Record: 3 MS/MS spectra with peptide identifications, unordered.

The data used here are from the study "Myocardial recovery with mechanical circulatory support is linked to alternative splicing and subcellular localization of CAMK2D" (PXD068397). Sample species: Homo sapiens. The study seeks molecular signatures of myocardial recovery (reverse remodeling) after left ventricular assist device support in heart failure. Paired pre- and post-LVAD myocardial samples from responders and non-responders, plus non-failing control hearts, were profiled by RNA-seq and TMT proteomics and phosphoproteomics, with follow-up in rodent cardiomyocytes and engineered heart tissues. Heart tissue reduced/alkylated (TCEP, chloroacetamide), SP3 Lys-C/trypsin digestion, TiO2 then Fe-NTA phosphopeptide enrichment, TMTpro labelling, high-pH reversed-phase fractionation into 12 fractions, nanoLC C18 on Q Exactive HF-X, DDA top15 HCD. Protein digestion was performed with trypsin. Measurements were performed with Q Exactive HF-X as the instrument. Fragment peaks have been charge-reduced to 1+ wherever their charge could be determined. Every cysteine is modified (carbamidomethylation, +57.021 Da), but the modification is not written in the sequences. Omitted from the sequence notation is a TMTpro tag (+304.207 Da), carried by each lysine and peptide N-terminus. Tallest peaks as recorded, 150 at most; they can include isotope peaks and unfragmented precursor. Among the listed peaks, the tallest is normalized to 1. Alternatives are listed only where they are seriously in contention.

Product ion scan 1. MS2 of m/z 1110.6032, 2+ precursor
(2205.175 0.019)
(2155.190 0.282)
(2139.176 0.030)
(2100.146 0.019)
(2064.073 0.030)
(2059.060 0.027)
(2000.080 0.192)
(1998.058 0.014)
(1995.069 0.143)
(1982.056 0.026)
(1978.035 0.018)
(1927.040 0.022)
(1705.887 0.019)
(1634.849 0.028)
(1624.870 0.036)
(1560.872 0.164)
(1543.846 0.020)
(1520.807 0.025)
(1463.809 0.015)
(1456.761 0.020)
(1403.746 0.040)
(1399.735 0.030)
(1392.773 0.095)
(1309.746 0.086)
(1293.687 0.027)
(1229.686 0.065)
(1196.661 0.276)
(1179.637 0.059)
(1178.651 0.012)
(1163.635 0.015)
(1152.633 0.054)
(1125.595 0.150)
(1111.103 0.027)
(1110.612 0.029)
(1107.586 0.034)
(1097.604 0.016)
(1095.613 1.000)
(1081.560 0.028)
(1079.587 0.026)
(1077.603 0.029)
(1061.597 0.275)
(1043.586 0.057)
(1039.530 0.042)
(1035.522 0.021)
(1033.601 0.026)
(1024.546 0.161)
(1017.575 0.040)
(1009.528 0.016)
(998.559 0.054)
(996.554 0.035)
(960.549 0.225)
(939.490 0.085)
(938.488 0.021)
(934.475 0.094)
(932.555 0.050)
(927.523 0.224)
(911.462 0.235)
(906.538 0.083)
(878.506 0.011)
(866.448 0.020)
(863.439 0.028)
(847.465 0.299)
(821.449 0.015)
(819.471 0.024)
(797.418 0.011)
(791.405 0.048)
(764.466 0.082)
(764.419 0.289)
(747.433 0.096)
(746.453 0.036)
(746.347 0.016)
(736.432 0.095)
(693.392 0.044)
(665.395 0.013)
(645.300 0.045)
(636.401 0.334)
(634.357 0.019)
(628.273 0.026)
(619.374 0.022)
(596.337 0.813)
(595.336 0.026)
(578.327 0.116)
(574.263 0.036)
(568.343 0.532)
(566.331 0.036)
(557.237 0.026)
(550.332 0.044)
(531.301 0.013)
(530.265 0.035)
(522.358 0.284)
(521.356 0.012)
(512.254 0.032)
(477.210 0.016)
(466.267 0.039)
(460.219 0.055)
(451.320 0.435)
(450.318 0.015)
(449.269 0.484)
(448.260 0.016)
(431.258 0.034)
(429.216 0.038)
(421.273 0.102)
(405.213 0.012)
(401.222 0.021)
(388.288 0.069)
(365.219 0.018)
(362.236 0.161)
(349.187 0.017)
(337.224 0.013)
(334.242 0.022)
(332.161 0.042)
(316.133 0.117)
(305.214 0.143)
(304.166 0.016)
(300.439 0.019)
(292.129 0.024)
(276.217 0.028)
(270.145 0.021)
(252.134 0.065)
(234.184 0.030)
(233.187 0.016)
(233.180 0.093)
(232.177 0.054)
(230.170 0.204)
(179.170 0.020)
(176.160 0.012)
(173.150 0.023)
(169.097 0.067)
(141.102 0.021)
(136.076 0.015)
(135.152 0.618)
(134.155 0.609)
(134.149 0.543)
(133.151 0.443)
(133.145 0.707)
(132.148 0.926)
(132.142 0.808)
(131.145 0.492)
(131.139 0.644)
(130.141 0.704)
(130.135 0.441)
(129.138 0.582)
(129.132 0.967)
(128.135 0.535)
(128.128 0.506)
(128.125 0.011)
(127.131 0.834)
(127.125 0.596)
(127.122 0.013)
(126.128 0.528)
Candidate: GSFPAM[Oxidation]ITPAYQNAK (confident)
Modifications: oxidation on M6
Monoisotopic mass: 2219.1906 Da
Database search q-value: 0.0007
Protein: Nebulin-related-anchoring protein (NRAP, Q86VF7)
Position in protein: 309-323
Organism: Homo sapiens
Peak assignments: [(126.128, "reporter ion"), (127.122, "reporter ion"), (127.125, "reporter ion"), (127.131, "reporter ion"), (128.125, "reporter ion"), (128.128, "reporter ion"), (128.135, "reporter ion"), (129.132, "reporter ion"), (129.138, "reporter ion"), (130.135, "reporter ion"), (130.141, "reporter ion"), (131.139, "reporter ion"), (131.145, "reporter ion"), (132.142, "reporter ion"), (132.148, "reporter ion"), (133.145, "reporter ion"), (133.151, "reporter ion"), (134.149, "reporter ion"), (134.155, "reporter ion"), (135.152, "reporter ion"), (136.076, "immonium Y"), (141.102, "internal PA-CO"), (169.097, "internal PA"), (252.134, "internal TPA-H2O"), (270.145, "internal TPA"), (292.129, "internal YQ"), (305.214, "intact tag"), (316.133, "internal PAM[Oxidation]"), (332.161, "internal SFP"), (334.242, "a1"), (362.236, "b1"), (421.273, "a2"), (429.216, "internal PAM[Oxidation]I"), (431.258, "b2-H2O"), (449.269, "b2"), (451.320, "y1"), (460.219, "internal PAYQ"), (477.210, "internal AYQN"), (522.358, "y2"), (530.265, "internal PAM[Oxidation]IT"), (568.343, "a3"), (574.263, "internal PAYQN"), (578.327, "b3-H2O"), (596.337, "b3"), (619.374, "y3-NH3"), (636.401, "y3"), (645.300, "internal PAYQNA"), (665.395, "a4"), (693.392, "b4"), (746.453, "y4-H2O"), (747.433, "y4-NH3"), (764.466, "y4"), (847.465, "b6-CH4SO"), (911.462, "b6"), (927.523, "y5"), (960.549, "b7-CH4SO"), (996.554, "a7"), (998.559, "y6"), (1024.546, "b7"), (1061.597, "b8-CH4SO"), (1095.613, "y7"), (1097.604, "a8"), (1107.586, "b8-H2O"), (1110.612, "precursor^2+"), (1111.103, "precursor^2+ 13C"), (1125.595, "b8"), (1178.651, "y8-H2O"), (1179.637, "y8-NH3"), (1196.661, "y8"), (1229.686, "b10-CH4SO"), (1293.687, "b10"), (1309.746, "y9"), (1392.773, "y10-CH4SO"), (1456.761, "b11"), (1520.807, "b12-CH4SO"), (1560.872, "y12-CH4SO"), (1624.870, "y12"), (1634.849, "b13-CH4SO"), (1705.887, "b14-CH4SO")]

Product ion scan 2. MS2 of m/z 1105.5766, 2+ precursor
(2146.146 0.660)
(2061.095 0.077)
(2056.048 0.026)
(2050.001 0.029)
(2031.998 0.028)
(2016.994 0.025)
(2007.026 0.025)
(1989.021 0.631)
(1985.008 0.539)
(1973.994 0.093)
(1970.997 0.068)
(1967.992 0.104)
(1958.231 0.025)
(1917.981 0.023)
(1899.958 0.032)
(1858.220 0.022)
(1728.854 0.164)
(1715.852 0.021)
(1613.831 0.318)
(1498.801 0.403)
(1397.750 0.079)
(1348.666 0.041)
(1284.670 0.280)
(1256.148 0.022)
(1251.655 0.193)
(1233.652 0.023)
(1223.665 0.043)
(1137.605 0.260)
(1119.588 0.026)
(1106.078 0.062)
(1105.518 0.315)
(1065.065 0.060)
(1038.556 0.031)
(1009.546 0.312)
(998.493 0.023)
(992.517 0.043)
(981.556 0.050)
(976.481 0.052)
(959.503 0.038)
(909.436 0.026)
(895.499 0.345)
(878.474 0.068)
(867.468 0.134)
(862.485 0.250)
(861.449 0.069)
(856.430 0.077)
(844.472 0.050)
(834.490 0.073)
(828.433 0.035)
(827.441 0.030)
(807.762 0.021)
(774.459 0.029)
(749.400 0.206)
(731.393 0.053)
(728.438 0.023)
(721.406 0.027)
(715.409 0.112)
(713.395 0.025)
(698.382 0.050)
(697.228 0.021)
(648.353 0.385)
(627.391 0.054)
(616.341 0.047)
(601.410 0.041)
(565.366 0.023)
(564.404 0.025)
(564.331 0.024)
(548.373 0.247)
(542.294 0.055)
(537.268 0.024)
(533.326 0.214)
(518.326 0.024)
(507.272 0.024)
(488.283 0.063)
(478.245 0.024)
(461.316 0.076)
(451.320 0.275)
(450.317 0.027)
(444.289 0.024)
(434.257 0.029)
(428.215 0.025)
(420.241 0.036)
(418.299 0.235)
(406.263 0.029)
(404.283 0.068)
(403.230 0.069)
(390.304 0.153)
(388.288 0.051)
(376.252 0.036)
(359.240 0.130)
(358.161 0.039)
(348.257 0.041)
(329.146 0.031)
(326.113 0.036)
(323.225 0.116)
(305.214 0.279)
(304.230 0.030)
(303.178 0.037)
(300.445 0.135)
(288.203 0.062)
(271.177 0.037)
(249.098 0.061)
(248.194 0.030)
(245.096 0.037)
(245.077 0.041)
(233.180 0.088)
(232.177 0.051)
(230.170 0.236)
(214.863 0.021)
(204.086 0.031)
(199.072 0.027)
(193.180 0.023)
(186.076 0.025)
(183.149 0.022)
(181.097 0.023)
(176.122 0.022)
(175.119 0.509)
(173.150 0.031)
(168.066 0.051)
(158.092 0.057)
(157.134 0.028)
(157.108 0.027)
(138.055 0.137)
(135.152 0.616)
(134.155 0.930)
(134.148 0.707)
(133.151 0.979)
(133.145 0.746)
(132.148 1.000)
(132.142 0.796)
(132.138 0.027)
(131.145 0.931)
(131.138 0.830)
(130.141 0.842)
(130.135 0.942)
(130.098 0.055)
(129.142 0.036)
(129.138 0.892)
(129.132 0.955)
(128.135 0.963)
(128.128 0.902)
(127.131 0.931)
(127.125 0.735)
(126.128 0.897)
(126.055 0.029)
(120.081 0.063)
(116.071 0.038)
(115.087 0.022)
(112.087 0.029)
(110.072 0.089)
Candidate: IDDTIFQNPM[Oxidation]VQEAIR (confident)
Modifications: oxidation on M10
Monoisotopic mass: 2209.1374 Da
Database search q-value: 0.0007
Protein: E3 ubiquitin-protein ligase XIAP (XIAP, P98170)
Position in protein: 366-381
Organism: Homo sapiens
Peak assignments: [(112.087, "immonium R-NH3"), (120.081, "immonium F"), (126.128, "reporter ion"), (127.125, "reporter ion"), (127.131, "reporter ion"), (128.128, "reporter ion"), (128.135, "reporter ion"), (129.132, "reporter ion"), (129.138, "reporter ion"), (129.142, "reporter ion"), (130.135, "reporter ion"), (130.141, "reporter ion"), (131.138, "reporter ion"), (131.145, "reporter ion"), (132.138, "reporter ion"), (132.142, "reporter ion"), (132.148, "reporter ion"), (133.145, "reporter ion"), (133.151, "reporter ion"), (134.148, "reporter ion"), (134.155, "reporter ion"), (135.152, "reporter ion"), (157.108, "y1-H2O"), (158.092, "y1-NH3"), (175.119, "y1"), (176.122, "y1 13C"), (271.177, "y2-NH3"), (288.203, "y2"), (305.214, "intact tag"), (329.146, "internal QEA"), (359.240, "y3"), (390.304, "a1"), (418.299, "b1"), (428.215, "internal VQEA"), (488.283, "y4"), (533.326, "b2"), (616.341, "y5"), (648.353, "b3"), (698.382, "y6-NH3"), (715.409, "y6"), (721.406, "a4"), (749.400, "b4"), (834.490, "a5"), (844.472, "b5-H2O"), (862.485, "b5"), (895.499, "y8-CH4SO"), (959.503, "y8"), (981.556, "a6"), (1009.546, "b6"), (1137.605, "b7"), (1223.665, "a8"), (1233.652, "b8-H2O"), (1251.655, "b8"), (1284.670, "y11-CH4SO"), (1348.666, "y11"), (1397.750, "y12-CH4SO"), (1498.801, "y13-CH4SO"), (1613.831, "y14-CH4SO"), (1728.854, "y15-CH4SO")]

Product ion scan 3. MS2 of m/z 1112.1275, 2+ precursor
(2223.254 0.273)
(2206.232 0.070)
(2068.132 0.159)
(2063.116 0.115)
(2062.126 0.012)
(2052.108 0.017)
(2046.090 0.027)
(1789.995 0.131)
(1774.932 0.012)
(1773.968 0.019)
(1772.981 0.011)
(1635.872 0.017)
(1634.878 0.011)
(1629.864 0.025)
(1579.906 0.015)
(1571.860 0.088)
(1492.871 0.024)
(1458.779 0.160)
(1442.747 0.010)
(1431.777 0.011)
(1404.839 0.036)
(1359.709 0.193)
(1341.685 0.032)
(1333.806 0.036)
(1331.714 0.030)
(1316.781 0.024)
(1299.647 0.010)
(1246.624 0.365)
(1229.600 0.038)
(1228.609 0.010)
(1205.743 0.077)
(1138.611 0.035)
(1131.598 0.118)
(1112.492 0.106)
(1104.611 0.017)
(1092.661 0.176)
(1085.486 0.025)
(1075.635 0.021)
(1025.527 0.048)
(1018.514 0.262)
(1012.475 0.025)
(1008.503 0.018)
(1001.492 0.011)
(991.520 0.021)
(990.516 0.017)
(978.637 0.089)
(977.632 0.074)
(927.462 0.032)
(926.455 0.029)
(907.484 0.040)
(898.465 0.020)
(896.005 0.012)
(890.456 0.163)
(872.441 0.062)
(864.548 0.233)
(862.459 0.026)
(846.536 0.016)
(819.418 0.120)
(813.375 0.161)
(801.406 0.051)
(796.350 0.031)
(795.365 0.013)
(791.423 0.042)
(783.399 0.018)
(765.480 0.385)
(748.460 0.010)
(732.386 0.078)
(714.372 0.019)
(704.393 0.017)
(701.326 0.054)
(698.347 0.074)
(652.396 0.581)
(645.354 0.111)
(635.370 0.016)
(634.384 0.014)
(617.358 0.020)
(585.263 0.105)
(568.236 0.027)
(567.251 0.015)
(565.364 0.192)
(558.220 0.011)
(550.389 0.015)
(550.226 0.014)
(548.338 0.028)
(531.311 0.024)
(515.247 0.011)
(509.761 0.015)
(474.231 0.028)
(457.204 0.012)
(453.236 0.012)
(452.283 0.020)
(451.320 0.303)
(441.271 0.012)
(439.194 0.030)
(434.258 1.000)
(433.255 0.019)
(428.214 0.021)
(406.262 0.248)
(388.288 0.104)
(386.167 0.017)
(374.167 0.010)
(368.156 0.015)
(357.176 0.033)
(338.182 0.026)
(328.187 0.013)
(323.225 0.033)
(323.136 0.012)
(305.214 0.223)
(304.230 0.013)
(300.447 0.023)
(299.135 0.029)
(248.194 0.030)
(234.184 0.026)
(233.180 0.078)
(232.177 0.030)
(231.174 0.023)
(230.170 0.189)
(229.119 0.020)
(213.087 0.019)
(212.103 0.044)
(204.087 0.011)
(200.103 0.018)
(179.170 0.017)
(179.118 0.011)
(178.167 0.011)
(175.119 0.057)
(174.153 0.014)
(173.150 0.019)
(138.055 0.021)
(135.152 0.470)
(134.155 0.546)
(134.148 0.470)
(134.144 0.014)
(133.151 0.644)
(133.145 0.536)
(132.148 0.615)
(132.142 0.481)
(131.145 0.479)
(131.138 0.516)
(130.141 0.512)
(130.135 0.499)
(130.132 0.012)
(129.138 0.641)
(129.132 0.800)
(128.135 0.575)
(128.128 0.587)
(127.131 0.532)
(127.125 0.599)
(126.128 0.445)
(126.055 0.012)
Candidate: EPNSSAQIDIVISNK (confident)
Modifications: only the fixed ones
Monoisotopic mass: 2222.2404 Da
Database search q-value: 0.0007
Protein: Trifunctional purine biosynthetic protein adenosine-3 (GART, P22102)
Position in protein: 830-844
Organism: Homo sapiens
Peak assignments: [(126.128, "reporter ion"), (127.125, "reporter ion"), (127.131, "reporter ion"), (128.128, "reporter ion"), (128.135, "reporter ion"), (129.132, "reporter ion"), (129.138, "reporter ion"), (130.132, "reporter ion"), (130.135, "reporter ion"), (130.141, "reporter ion"), (131.138, "reporter ion"), (131.145, "reporter ion"), (132.142, "reporter ion"), (132.148, "reporter ion"), (133.145, "reporter ion"), (133.151, "reporter ion"), (134.144, "reporter ion"), (134.148, "reporter ion"), (134.155, "reporter ion"), (135.152, "reporter ion"), (200.103, "internal AQ"), (212.103, "internal PN"), (229.119, "internal ID"), (299.135, "internal PNS"), (305.214, "intact tag"), (328.187, "internal DIV"), (357.176, "internal QID"), (374.167, "internal SSAQ"), (386.167, "internal PNSS"), (406.262, "a1"), (428.214, "internal AQID"), (434.258, "b1"), (441.271, "internal IDIV"), (451.320, "y1"), (457.204, "internal PNSSA"), (531.311, "b2"), (548.338, "y2-NH3"), (565.364, "y2"), (585.263, "internal PNSSAQ"), (617.358, "a3"), (634.384, "y3-H2O"), (635.370, "y3-NH3"), (645.354, "b3"), (652.396, "y3"), (704.393, "a4"), (714.372, "b4-H2O"), (732.386, "b4"), (748.460, "y4-NH3"), (765.480, "y4"), (791.423, "a5"), (801.406, "b5-H2O"), (819.418, "b5"), (846.536, "y5-H2O"), (862.459, "a6"), (864.548, "y5"), (872.441, "b6-H2O"), (890.456, "b6"), (977.632, "y6"), (978.637, "y6 13C"), (990.516, "a7"), (991.520, "a7 13C"), (1001.492, "b7-NH3"), (1018.514, "b7"), (1075.635, "y7-NH3"), (1092.661, "y7"), (1131.598, "b8"), (1205.743, "y8"), (1228.609, "b9-H2O"), (1229.600, "b9-NH3"), (1246.624, "b9"), (1316.781, "y9-NH3"), (1331.714, "a10"), (1333.806, "y9"), (1359.709, "b10"), (1404.839, "y10"), (1458.779, "b11"), (1571.860, "b12"), (1772.981, "y14-NH3"), (1789.995, "y14"), (2223.254, "precursor")]